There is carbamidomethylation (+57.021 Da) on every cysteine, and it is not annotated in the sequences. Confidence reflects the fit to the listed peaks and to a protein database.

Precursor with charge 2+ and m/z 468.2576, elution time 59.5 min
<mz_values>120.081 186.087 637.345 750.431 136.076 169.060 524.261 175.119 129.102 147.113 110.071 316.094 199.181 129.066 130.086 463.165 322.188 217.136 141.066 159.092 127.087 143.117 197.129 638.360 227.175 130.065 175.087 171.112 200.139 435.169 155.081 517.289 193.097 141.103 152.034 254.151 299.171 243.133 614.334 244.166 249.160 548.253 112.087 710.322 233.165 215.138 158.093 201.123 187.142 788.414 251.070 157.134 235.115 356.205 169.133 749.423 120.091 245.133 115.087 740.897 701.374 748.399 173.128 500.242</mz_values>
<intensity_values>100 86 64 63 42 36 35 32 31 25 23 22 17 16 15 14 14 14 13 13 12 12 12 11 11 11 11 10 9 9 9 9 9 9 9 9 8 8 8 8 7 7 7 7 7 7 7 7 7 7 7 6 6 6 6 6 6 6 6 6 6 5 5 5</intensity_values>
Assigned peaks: 175.119: y1, 322.188: y2, 524.261: y3, 637.345: y4, 750.431: y5, 186.087: b2, 299.171: b3, 614.334: b5, 169.060: b2-NH3, 158.093: a2, 199.181: int IL-CO, 227.175: int IL, 112.087: immonium R-NH3, 120.081: immonium F, 159.092: immonium W
Likeliest peptide: GQILW[Oxidation]FR
Posterior probability: 90%
Elemental formula: C45H66N12O10
Precursor mass error: -2.0 ppm
Share of listed intensity explained: 49%
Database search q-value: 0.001
Neutral mass: 934.501 Da
Order taken from the database: G1-Q2

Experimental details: The study covers Homo sapiens and Mus musculus. Sample details: strain: C57BL/6; material: cerebellum; genotype: wild type; extract: whole tissue lysate (8 M urea); method: Orbitrap Exploris 480. Peptides were generated by digestion with trypsin. Fragment ions were generated by HCD.